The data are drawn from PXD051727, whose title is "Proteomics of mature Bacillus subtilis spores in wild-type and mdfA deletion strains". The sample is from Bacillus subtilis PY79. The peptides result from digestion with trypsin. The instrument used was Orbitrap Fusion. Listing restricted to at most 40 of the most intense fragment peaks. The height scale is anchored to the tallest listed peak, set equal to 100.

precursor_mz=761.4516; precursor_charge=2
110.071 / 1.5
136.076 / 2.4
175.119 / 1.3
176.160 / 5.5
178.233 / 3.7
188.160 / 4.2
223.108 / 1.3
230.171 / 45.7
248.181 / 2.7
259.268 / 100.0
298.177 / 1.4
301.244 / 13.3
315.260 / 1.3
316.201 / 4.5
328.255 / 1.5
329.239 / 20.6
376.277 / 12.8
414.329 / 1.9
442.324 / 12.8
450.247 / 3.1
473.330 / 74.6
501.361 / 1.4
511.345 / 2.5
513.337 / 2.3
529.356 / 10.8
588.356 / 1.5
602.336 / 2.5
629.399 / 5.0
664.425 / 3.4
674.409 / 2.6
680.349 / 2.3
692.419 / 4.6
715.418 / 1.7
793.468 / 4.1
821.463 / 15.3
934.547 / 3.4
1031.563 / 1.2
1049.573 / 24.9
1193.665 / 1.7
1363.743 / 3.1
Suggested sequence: [+229.1629]-VLSYELDPK[+229.1629] (prob. 0.99)
Modifications: a TMT 6/10/11-plex tag on the N-terminus and a TMT 6/10/11-plex tag on K9 | Explained intensity: 64% | Backbone bonds with an ion: 8 of 8 | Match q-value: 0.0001 | Stretches of unproven order: none
Ions assigned:
110.071 / 1.5 = ?
136.076 / 2.4 = imm Y
175.119 / 1.3 = ?
176.160 / 5.5 = ?
178.233 / 3.7 = ?
188.160 / 4.2 = ?
223.108 / 1.3 = ?
230.171 / 45.7 = intact tag
248.181 / 2.7 = ?
259.268 / 100.0 = ?
298.177 / 1.4 = ?
301.244 / 13.3 = a(1)
315.260 / 1.3 = ?
316.201 / 4.5 = ?
328.255 / 1.5 = ?
329.239 / 20.6 = b(1)
376.277 / 12.8 = y(1)
414.329 / 1.9 = a(2)
442.324 / 12.8 = b(2)
450.247 / 3.1 = ?
473.330 / 74.6 = y(2)
501.361 / 1.4 = a(3)
511.345 / 2.5 = b(3)-H2O
513.337 / 2.3 = ?
529.356 / 10.8 = b(3)
588.356 / 1.5 = y(3)
602.336 / 2.5 = ?
629.399 / 5.0 = ?
664.425 / 3.4 = a(4)
674.409 / 2.6 = b(4)-H2O
680.349 / 2.3 = ?
692.419 / 4.6 = b(4)
715.418 / 1.7 = ?
793.468 / 4.1 = a(5)
821.463 / 15.3 = b(5)
934.547 / 3.4 = b(6)
1031.563 / 1.2 = b(7)-H2O
1049.573 / 24.9 = b(7)
1193.665 / 1.7 = y(8)
1363.743 / 3.1 = ?